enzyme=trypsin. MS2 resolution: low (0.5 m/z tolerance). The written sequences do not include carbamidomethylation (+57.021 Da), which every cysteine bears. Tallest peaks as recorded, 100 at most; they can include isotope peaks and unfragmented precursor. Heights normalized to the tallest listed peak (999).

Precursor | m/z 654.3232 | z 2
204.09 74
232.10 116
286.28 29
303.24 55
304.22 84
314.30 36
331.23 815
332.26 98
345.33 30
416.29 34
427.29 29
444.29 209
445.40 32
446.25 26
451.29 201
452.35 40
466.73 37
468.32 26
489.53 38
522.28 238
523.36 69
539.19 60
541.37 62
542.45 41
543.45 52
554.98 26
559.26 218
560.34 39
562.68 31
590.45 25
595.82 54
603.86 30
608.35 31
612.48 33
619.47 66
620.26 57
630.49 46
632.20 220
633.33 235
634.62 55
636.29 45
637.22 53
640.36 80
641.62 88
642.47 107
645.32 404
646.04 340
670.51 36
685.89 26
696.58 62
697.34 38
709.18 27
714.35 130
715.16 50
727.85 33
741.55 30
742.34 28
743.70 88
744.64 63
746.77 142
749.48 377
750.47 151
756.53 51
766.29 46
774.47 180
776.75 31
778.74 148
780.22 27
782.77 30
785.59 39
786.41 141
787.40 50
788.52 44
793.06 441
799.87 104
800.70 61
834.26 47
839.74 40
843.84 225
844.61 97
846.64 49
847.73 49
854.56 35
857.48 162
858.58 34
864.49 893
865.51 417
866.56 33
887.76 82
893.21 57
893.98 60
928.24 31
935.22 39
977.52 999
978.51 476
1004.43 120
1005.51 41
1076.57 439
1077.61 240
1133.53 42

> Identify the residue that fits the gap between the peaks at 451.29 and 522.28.
The spacing of 70.99 matches alanine (A), whose residue mass is 71.04.

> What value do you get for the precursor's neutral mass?
1306.632 Da, obtained as 2 × (m/z − 1.00728).

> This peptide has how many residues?
11 residues long.

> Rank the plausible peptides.
CAVLDVQAFER
How sure: confident, 99%

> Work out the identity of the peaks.
977.52 (y8+), 864.49 (y7+), 331.23 (b3+), 978.51 (y8+ isotope), 1076.57 (y9+), 865.51 (y7+ isotope), 645.32 (parent-H2O++), 749.48 (y6+), 1077.61 (y9+ isotope), 522.28 (y4+), 633.33 (y5-NH3+), 559.26 (b5+), 444.29 (b4+), 451.29 (y3+), 857.48 (b8+), 750.47 (y6+ isotope), 786.41 (b7+), 1004.43 (b9+), 232.10 (b2+), 304.22 (y2+), 640.36 (b6-H2O+), 204.09 (a2+), 523.36 (y4+ isotope), 541.37 (b5-H2O+), 303.24 (a3+), 787.40 (b7+ isotope), 1133.53 (b10+), 1005.51 (b9+ isotope), 452.35 (y3+ isotope), 560.34 (b5+ isotope), 416.29 (a4+), 858.58 (b8+ isotope), 445.40 (b4+ isotope), 286.28 (y2-H2O+)

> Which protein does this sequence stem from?
cAMP-dependent protein kinase type II regulatory subunit (CGI_10014742, K1R158), residues 365 to 375 (not unique: other genes encoding it, 3).